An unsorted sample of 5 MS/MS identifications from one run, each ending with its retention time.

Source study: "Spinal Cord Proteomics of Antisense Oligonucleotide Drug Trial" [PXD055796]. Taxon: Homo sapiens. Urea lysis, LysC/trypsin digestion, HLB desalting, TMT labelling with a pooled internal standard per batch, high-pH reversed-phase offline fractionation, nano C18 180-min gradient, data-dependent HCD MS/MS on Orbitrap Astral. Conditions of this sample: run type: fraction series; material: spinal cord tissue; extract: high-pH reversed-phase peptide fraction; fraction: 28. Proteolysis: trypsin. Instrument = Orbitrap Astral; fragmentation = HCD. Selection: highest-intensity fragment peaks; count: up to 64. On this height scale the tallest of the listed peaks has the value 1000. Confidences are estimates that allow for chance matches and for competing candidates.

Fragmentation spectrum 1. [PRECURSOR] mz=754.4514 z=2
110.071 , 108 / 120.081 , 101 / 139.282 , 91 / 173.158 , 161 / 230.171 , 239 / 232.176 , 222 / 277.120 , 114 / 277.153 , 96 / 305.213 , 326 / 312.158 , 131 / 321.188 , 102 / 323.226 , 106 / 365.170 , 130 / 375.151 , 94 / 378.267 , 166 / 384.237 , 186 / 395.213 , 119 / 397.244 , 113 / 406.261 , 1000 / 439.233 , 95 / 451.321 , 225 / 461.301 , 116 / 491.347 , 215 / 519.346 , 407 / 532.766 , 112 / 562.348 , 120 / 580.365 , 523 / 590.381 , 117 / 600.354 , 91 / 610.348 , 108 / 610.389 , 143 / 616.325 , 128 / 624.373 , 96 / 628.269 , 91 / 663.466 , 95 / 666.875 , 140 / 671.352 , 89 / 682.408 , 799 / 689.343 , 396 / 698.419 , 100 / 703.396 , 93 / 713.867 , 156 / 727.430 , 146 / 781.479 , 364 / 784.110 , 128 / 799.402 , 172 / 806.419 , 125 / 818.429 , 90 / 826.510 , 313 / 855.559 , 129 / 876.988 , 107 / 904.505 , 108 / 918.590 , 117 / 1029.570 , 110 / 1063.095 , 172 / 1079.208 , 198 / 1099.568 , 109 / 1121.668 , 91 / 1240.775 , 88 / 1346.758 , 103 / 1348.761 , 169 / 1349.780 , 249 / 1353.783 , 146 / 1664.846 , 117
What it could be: {"(tmtpro)-TLYVFEK(tmtpro)": 0.99}
Peaks accounted for:
110.071 , 108 (?) / 120.081 , 101 (Imm-F) / 139.282 , 91 (?) / 173.158 , 161 (?) / 230.171 , 239 (?) / 232.176 , 222 (?) / 277.120 , 114 (?) / 277.153 , 96 (?) / 305.213 , 326 (cleaved tag) / 312.158 , 131 (?) / 321.188 , 102 (?) / 323.226 , 106 (?) / 365.170 , 130 (?) / 375.151 , 94 (?) / 378.267 , 166 (a1) / 384.237 , 186 (?) / 395.213 , 119 (?) / 397.244 , 113 (?) / 406.261 , 1000 (b1) / 439.233 , 95 (?) / 451.321 , 225 (y1) / 461.301 , 116 (?) / 491.347 , 215 (a2) / 519.346 , 407 (b2) / 532.766 , 112 (?) / 562.348 , 120 (y2-H2O) / 580.365 , 523 (y2) / 590.381 , 117 (?) / 600.354 , 91 (?) / 610.348 , 108 (?) / 610.389 , 143 (?) / 616.325 , 128 (?) / 624.373 , 96 (?) / 628.269 , 91 (?) / 663.466 , 95 (?) / 666.875 , 140 (?) / 671.352 , 89 (?) / 682.408 , 799 (b3) / 689.343 , 396 (?) / 698.419 , 100 (?) / 703.396 , 93 (?) / 713.867 , 156 (?) / 727.430 , 146 (y3) / 781.479 , 364 (b4) / 784.110 , 128 (?) / 799.402 , 172 (?) / 806.419 , 125 (?) / 818.429 , 90 (?) / 826.510 , 313 (y4) / 855.559 , 129 (?) / 876.988 , 107 (?) / 904.505 , 108 (?) / 918.590 , 117 (?) / 1029.570 , 110 (?) / 1063.095 , 172 (?) / 1079.208 , 198 (?) / 1099.568 , 109 (?) / 1121.668 , 91 (?) / 1240.775 , 88 (?) / 1346.758 , 103 (?) / 1348.761 , 169 (?) / 1349.780 , 249 (?) / 1353.783 , 146 (?) / 1664.846 , 117 (?)
Recorded at 9.0 min

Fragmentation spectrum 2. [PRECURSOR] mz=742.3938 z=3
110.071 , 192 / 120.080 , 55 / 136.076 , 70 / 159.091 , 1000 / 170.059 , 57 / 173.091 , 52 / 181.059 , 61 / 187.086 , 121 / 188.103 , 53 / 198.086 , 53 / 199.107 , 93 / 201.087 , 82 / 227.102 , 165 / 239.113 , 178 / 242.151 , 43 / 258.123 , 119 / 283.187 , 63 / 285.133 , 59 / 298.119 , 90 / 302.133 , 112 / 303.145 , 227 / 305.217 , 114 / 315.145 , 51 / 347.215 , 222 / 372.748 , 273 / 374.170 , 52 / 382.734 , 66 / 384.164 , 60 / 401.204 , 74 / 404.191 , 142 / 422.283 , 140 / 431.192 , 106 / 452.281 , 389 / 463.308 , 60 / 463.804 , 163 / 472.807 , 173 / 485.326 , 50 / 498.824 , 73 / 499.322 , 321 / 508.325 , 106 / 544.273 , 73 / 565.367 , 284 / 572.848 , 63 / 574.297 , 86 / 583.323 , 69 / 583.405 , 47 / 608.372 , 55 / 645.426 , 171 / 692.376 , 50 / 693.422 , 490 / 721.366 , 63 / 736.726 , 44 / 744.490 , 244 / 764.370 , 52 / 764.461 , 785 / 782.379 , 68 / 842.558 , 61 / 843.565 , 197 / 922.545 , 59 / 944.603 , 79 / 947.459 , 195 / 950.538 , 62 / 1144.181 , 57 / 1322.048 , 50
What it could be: {"(tmtpro)-FIQAWQSLPEFGITHF": 0.99}
Peaks accounted for:
110.071 , 192 (Imm-H) / 120.080 , 55 (Imm-F) / 136.076 , 70 (?) / 159.091 , 1000 (Imm-W) / 170.059 , 57 (?) / 173.091 , 52 (?) / 181.059 , 61 (?) / 187.086 , 121 (?) / 188.103 , 53 (?) / 198.086 , 53 (?) / 199.107 , 93 (int(PE-CO)) / 201.087 , 82 (?) / 227.102 , 165 (int(PE)) / 239.113 , 178 (int(TH)) / 242.151 , 43 (int(IQ)) / 258.123 , 119 (int(AW)) / 283.187 , 63 (?) / 285.133 , 59 (y2-H2O) / 298.119 , 90 (?) / 302.133 , 112 (?) / 303.145 , 227 (y2) / 305.217 , 114 (?) / 315.145 , 51 (int(WQ)) / 347.215 , 222 (?) / 372.748 , 273 (?) / 374.170 , 52 (int(PEF)) / 382.734 , 66 (?) / 384.164 , 60 (?) / 401.204 , 74 (?) / 404.191 , 142 (y3) / 422.283 , 140 (?) / 431.192 , 106 (int(PEFG)) / 452.281 , 389 (b1) / 463.308 , 60 (?) / 463.804 , 163 (?) / 472.807 , 173 (?) / 485.326 , 50 (?) / 498.824 , 73 (?) / 499.322 , 321 (?) / 508.325 , 106 (?) / 544.273 , 73 (int(PEFGI)) / 565.367 , 284 (b2) / 572.848 , 63 (?) / 574.297 , 86 (y5) / 583.323 , 69 (?) / 583.405 , 47 (?) / 608.372 , 55 (?) / 645.426 , 171 (?) / 692.376 , 50 (?) / 693.422 , 490 (b3) / 721.366 , 63 (y6) / 736.726 , 44 (?) / 744.490 , 244 (?) / 764.370 , 52 (?) / 764.461 , 785 (b4) / 782.379 , 68 (?) / 842.558 , 61 (?) / 843.565 , 197 (?) / 922.545 , 59 (a5) / 944.603 , 79 (?) / 947.459 , 195 (y8) / 950.538 , 62 (b5) / 1144.181 , 57 (?) / 1322.048 , 50 (?)
Recorded at 16.1 min

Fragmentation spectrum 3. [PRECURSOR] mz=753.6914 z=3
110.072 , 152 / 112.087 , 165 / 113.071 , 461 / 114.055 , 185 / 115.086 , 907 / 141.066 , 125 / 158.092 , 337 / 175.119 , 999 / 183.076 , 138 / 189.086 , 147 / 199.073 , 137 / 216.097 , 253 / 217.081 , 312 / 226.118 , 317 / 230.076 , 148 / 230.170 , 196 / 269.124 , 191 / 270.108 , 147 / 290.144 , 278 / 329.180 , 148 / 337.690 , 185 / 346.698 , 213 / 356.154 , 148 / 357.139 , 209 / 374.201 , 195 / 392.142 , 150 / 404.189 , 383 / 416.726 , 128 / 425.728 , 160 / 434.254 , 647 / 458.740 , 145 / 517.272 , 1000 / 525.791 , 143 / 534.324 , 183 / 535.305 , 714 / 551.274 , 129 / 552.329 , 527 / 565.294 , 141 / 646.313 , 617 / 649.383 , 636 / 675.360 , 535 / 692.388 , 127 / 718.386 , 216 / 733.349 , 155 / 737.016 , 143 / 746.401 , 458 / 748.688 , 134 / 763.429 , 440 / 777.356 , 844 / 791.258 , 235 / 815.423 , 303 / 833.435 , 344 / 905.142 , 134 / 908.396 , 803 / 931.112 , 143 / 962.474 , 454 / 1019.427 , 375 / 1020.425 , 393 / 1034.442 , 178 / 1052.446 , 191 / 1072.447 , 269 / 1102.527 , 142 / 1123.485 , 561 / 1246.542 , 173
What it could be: {"(tmtpro)-ETR(cit)ASERAEM(ox)MELNDR": 0.85}
Peaks accounted for:
110.072 , 152 (?) / 112.087 , 165 (Imm-R-NH3) / 113.071 , 461 (?) / 114.055 , 185 (?) / 115.086 , 907 (?) / 141.066 , 125 (?) / 158.092 , 337 (y1-NH3) / 175.119 , 999 (y1) / 183.076 , 138 (?) / 189.086 , 147 (int(SE-CO)) / 199.073 , 137 (int(SE-H2O)) / 216.097 , 253 (?) / 217.081 , 312 (int(SE)) / 226.118 , 317 (?) / 230.076 , 148 (int(ND)) / 230.170 , 196 (?) / 269.124 , 191 (?) / 270.108 , 147 (?) / 290.144 , 278 (y2) / 329.180 , 148 (?) / 337.690 , 185 (b3-H2O²⁺) / 346.698 , 213 (b3²⁺) / 356.154 , 148 (?) / 357.139 , 209 (?) / 374.201 , 195 (?) / 392.142 , 150 (?) / 404.189 , 383 (y3) / 416.726 , 128 (b5-H2O²⁺) / 425.728 , 160 (b5²⁺) / 434.254 , 647 (b1) / 458.740 , 145 (?) / 517.272 , 1000 (y4) / 525.791 , 143 (?) / 534.324 , 183 (?) / 535.305 , 714 (b2) / 551.274 , 129 (?) / 552.329 , 527 (?) / 565.294 , 141 (?) / 646.313 , 617 (y5) / 649.383 , 636 (?) / 675.360 , 535 (b3-NH3) / 692.388 , 127 (b3) / 718.386 , 216 (?) / 733.349 , 155 (b10-NH3²⁺) / 737.016 , 143 (?) / 746.401 , 458 (b4-NH3) / 748.688 , 134 (?) / 763.429 , 440 (b4) / 777.356 , 844 (y6) / 791.258 , 235 (?) / 815.423 , 303 (?) / 833.435 , 344 (b5-NH3) / 905.142 , 134 (?) / 908.396 , 803 (?) / 931.112 , 143 (?) / 962.474 , 454 (b6-NH3) / 1019.427 , 375 (?) / 1020.425 , 393 (?) / 1034.442 , 178 (?) / 1052.446 , 191 (?) / 1072.447 , 269 (?) / 1102.527 , 142 (?) / 1123.485 , 561 (?) / 1246.542 , 173 (?)
Recorded at 4.2 min

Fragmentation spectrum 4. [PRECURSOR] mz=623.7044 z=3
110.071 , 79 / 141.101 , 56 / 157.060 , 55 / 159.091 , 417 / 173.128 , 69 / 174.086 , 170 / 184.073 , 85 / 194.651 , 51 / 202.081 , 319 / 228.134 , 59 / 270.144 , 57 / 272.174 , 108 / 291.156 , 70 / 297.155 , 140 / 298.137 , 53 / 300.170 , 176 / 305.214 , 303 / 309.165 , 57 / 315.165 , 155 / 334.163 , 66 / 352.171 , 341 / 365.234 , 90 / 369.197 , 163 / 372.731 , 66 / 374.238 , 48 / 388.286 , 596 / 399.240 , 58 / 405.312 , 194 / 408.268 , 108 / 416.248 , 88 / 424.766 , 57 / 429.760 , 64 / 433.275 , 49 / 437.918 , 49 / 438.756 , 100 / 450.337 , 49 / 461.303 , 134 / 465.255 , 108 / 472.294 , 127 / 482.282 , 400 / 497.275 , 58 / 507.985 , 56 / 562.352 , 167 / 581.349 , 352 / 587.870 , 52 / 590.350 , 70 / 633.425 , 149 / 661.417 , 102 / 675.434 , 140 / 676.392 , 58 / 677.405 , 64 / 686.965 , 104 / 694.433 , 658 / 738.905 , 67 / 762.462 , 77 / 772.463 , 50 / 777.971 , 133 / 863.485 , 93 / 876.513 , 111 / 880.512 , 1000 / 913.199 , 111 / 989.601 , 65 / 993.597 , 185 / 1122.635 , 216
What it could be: {"NSLK(tmtpro)ELWLVIHGR": 0.99}
Peaks accounted for:
110.071 , 79 (Imm-H) / 141.101 , 56 (?) / 157.060 , 55 (?) / 159.091 , 417 (Imm-W) / 173.128 , 69 (?) / 174.086 , 170 (a2) / 184.073 , 85 (b2-H2O) / 194.651 , 51 (?) / 202.081 , 319 (b2) / 228.134 , 59 (?) / 270.144 , 57 (?) / 272.174 , 108 (int(LW-CO)) / 291.156 , 70 (?) / 297.155 , 140 (b3-H2O) / 298.137 , 53 (b3-NH3) / 300.170 , 176 (int(LW)) / 305.214 , 303 (cleaved tag) / 309.165 , 57 (?) / 315.165 , 155 (b3) / 334.163 , 66 (?) / 352.171 , 341 (y3-NH3) / 365.234 , 90 (b4-H2O²⁺) / 369.197 , 163 (y3) / 372.731 , 66 (?) / 374.238 , 48 (b4²⁺) / 388.286 , 596 (?) / 399.240 , 58 (int(WLV)) / 405.312 , 194 (?) / 408.268 , 108 (?) / 416.248 , 88 (?) / 424.766 , 57 (?) / 429.760 , 64 (?) / 433.275 , 49 (?) / 437.918 , 49 (?) / 438.756 , 100 (b5²⁺) / 450.337 , 49 (?) / 461.303 , 134 (?) / 465.255 , 108 (y4-NH3) / 472.294 , 127 (?) / 482.282 , 400 (y4) / 497.275 , 58 (?) / 507.985 , 56 (?) / 562.352 , 167 (int(K(tmtpro)E)) / 581.349 , 352 (y5) / 587.870 , 52 (?) / 590.350 , 70 (?) / 633.425 , 149 (int(SLK(tmtpro))) / 661.417 , 102 (?) / 675.434 , 140 (int(LK(tmtpro)E)) / 676.392 , 58 (?) / 677.405 , 64 (y6-NH3) / 686.965 , 104 (?) / 694.433 , 658 (y6) / 738.905 , 67 (?) / 762.462 , 77 (int(SLK(tmtpro)E)) / 772.463 , 50 (?) / 777.971 , 133 (y10²⁺) / 863.485 , 93 (y7-NH3) / 876.513 , 111 (b5) / 880.512 , 1000 (y7) / 913.199 , 111 (?) / 989.601 , 65 (b6) / 993.597 , 185 (y8) / 1122.635 , 216 (y9)
Recorded at 8.9 min

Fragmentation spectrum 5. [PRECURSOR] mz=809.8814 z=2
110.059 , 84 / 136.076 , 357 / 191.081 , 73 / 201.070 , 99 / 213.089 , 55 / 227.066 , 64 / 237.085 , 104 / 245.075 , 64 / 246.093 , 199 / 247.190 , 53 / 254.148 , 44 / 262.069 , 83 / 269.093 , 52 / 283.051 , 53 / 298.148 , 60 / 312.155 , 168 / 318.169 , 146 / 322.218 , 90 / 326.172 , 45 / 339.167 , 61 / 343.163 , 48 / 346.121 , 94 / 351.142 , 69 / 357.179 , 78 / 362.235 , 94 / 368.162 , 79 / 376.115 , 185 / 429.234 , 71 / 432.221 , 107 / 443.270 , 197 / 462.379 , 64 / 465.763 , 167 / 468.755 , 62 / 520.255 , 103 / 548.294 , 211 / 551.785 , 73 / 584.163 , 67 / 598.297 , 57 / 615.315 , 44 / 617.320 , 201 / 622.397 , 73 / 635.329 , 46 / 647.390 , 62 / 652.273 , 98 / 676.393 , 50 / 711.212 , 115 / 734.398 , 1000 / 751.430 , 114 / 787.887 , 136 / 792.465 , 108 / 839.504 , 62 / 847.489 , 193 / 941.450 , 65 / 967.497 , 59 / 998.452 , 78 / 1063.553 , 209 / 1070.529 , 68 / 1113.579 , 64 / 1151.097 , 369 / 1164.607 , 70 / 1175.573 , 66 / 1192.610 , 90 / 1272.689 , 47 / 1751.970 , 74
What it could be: {"(tmtpro)-QDSVITDEMNY": 0.98}
Peaks accounted for:
110.059 , 84 (?) / 136.076 , 357 (Imm-Y) / 191.081 , 73 (?) / 201.070 , 99 (?) / 213.089 , 55 (?) / 227.066 , 64 (?) / 237.085 , 104 (?) / 245.075 , 64 (?) / 246.093 , 199 (?) / 247.190 , 53 (?) / 254.148 , 44 (?) / 262.069 , 83 (?) / 269.093 , 52 (?) / 283.051 , 53 (?) / 298.148 , 60 (?) / 312.155 , 168 (?) / 318.169 , 146 (?) / 322.218 , 90 (?) / 326.172 , 45 (?) / 339.167 , 61 (?) / 343.163 , 48 (?) / 346.121 , 94 (int(TDE)) / 351.142 , 69 (?) / 357.179 , 78 (?) / 362.235 , 94 (?) / 368.162 , 79 (?) / 376.115 , 185 (int(DEM)) / 429.234 , 71 (int(VITD)) / 432.221 , 107 (?) / 443.270 , 197 (?) / 462.379 , 64 (?) / 465.763 , 167 (?) / 468.755 , 62 (?) / 520.255 , 103 (?) / 548.294 , 211 (b2) / 551.785 , 73 (?) / 584.163 , 67 (?) / 598.297 , 57 (?) / 615.315 , 44 (?) / 617.320 , 201 (b3-H2O) / 622.397 , 73 (?) / 635.329 , 46 (b3) / 647.390 , 62 (?) / 652.273 , 98 (?) / 676.393 , 50 (?) / 711.212 , 115 (?) / 734.398 , 1000 (b4) / 751.430 , 114 (?) / 787.887 , 136 (?) / 792.465 , 108 (?) / 839.504 , 62 (?) / 847.489 , 193 (b5) / 941.450 , 65 (?) / 967.497 , 59 (?) / 998.452 , 78 (?) / 1063.553 , 209 (b7) / 1070.529 , 68 (?) / 1113.579 , 64 (?) / 1151.097 , 369 (?) / 1164.607 , 70 (a8) / 1175.573 , 66 (b8-NH3) / 1192.610 , 90 (b8) / 1272.689 , 47 (?) / 1751.970 , 74 (?)
Recorded at 8.1 min